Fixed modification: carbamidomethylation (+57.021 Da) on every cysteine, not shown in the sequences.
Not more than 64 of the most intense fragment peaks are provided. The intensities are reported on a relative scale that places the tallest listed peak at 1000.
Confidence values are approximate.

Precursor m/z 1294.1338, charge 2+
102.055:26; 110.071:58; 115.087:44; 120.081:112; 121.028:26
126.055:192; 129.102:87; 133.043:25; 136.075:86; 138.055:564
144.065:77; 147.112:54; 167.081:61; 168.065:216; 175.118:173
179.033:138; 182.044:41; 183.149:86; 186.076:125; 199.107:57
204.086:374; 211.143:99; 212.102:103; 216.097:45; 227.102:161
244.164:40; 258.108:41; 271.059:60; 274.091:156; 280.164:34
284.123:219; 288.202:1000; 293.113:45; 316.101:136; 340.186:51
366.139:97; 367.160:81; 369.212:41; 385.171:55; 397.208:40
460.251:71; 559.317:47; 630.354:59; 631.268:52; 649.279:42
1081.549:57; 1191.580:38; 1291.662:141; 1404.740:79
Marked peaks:
y1 +R 175.118
y2 +I 288.202
y4 +GN[+0.9840] 460.251
y5 +V 559.317
y6 +A 630.354
y12 1291.662
y13 +L 1404.740
b2 +LP 211.143
b3 +E 340.186
b4 +G 397.208
a2 183.149
a4 369.212
int. GAE 258.108
int. PEG 284.123
int. PEGT 385.171
int. PEGTTY 649.279
E immonium 102.055
Y immonium 136.075
Top candidate: LPEGTTYEEYLGAEYLQAVGN[+0.9840]IR
Match probability: 90%
Modified residues: deamidation on N21
Backbone bonds with an ion: 10 of 22
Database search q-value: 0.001
Precursor neutral mass: 2586.253 Da
Residues the ladder does not order: L1-P2, T5-Y10, G12-Q17, G20-N21

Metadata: Taxonomy: Rattus norvegicus. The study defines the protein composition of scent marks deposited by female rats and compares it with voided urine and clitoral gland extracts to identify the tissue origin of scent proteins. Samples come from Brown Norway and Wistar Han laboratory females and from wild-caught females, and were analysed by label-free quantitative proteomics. Digestion enzyme: trypsin.